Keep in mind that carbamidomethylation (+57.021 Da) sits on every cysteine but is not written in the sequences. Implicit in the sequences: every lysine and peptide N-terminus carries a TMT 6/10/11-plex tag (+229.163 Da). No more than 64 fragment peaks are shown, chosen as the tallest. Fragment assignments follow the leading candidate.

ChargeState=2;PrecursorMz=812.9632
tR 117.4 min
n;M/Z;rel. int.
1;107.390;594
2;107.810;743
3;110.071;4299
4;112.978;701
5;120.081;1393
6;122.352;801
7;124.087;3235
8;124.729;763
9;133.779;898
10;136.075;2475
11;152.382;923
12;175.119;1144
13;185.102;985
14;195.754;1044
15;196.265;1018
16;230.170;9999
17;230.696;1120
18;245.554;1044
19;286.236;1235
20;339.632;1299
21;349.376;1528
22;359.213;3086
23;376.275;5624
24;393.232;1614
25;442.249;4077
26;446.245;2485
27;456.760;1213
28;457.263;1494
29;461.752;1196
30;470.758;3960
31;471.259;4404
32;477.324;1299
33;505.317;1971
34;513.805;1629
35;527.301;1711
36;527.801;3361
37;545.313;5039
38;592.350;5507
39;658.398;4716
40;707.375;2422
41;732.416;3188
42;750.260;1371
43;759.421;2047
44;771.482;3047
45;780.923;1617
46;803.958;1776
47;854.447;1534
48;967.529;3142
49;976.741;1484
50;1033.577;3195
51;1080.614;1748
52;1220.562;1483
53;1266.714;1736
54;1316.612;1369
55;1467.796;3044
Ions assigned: 376.275: y1+ | 505.317: y2+ | 592.350: y3+ | 707.375: y4+ | 854.447: y5+ | 967.529: y6+ | 1080.614: y7+ | 1266.714: y9+ | 359.213: b1+ | 446.245: b2+ | 545.313: b3+ | 658.398: b4+ | 771.482: b5+ | 1033.577: b7+ | 527.301: b3-H2O+ | 803.958: precursor-H2O++ | 120.081: imm. F | 230.170: whole tag
Putative IDs:
- ESVLLFDSEK [firm]
PTMs: only the fixed ones | Theoretical neutral mass: 1623.9125 Da | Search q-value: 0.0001 | Protein match: Aminopeptidase (ERAP1, A0ABI7WVQ6) | Position in protein: 365-374 | Species: Felis catus | Neutral mass: 1623.912 Da

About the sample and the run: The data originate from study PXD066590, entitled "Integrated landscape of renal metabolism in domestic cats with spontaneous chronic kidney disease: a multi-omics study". The sample originates from Felis catus. Sample conditions: material: kidney medulla. Digestion of the proteins employed trypsin. MS used: Orbitrap Fusion Lumos.